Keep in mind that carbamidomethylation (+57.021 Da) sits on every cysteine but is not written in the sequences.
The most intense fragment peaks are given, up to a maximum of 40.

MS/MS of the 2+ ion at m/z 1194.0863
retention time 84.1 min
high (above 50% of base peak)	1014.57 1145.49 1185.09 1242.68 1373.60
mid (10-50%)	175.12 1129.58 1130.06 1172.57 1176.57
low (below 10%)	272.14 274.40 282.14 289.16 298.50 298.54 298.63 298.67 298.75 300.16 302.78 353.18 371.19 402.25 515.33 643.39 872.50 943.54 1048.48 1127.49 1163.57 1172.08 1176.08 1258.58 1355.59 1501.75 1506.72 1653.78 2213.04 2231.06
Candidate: not identified
Observed mass: 2386.158 Da

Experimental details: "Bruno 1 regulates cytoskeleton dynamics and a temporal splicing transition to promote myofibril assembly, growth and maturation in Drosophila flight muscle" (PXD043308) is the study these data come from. Origin (species): Drosophila melanogaster. Experimental condition: material: flight muscle. For digestion, trypsin was used. Mass spectrometer Q Exactive HF, fragmentation HCD.